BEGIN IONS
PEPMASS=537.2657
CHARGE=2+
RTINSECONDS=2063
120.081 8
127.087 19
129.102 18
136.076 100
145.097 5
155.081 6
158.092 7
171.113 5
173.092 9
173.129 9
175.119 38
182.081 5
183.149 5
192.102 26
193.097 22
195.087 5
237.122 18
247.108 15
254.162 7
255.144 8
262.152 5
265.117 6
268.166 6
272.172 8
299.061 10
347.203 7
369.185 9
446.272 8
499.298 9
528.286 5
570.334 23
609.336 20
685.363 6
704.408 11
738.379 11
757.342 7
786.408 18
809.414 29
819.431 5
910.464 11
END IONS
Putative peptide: YTAEYVTAR
How sure: near certain, 99%
Mods: none; Formula: C48H72N12O16; Monoisotopic mass: 1072.5189 Da; Error: -1.9 ppm; Explained intensity: 53%; Bond coverage: 7 of 8; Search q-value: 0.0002; Protein: Uncharacterized protein (PTSG_13130, F2USE3); Organism: Salpingoeca rosetta; Neutral mass: 1072.517 Da; Order taken from the database: T7-A8
Identified fragments:
- 136.076: immonium Y
- 145.097: int. TA-CO
- 155.081: int. TA-H2O
- 158.092: y1-NH3
- 173.092: int. TA
- 175.119: y1
- 237.122: a2
- 247.108: b2-H2O
- 265.117: b2
- 347.203: y3
- 446.272: y4
- 609.336: y5
- 738.379: y6
- 809.414: y7
- 910.464: y8

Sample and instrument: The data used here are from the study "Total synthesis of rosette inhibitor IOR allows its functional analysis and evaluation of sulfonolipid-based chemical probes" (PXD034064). Proteins were proteolysed with trypsin.